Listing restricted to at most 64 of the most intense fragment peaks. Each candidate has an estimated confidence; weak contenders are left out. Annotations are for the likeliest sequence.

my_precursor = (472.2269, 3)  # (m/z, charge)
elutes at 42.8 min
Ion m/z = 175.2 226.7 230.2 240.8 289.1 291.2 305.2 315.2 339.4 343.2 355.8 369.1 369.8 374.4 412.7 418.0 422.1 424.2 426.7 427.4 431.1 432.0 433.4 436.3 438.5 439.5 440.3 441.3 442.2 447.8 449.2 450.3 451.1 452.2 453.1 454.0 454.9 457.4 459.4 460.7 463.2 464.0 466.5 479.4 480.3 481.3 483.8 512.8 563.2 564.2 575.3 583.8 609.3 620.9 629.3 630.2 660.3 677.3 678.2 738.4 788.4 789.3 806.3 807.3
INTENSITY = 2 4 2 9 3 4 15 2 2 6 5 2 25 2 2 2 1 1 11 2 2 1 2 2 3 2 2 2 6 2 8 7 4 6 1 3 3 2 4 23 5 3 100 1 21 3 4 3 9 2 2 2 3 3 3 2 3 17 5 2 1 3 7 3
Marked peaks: 289.1 -> y2 | 449.2 -> y3 | 563.2 -> y4 | 677.3 -> y5 | 806.3 -> y6 | 343.2 -> b1 | 480.3 -> b2 | 240.8 -> b2²⁺ | 609.3 -> b3 | 305.2 -> b3²⁺ | 738.4 -> b4 | 369.8 -> b4²⁺ | 426.7 -> b5²⁺ | 483.8 -> b6²⁺ | 620.9 -> b8²⁺ | 466.5 -> parent-H2O³⁺ | 481.3 -> b2 isotope | 564.2 -> y4 isotope | 678.2 -> y5 isotope | 807.3 -> y6 isotope
What it could be: {"(tmt)-LHEENNC(cam)NR": "99%"}
Chemical formula: C53[13C]4H92N19[15N]O20S; Explained intensity: 65%; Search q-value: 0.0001; Organism: Rattus norvegicus; Measured neutral mass: 1413.659 Da

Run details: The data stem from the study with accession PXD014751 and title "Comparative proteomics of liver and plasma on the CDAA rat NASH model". The biological material was derived from Rattus norvegicus. The sample: strain: Han Wistar (RjHan:WI); time: 12 weeks on diet; diet: CDAA and CSAA animals mixed in one TMT plex. Protein digestion was performed with trypsin. MS instrument: Orbitrap Fusion Lumos | fragmentation: CID. Expect fragment mass errors of up to 0.5 m/z.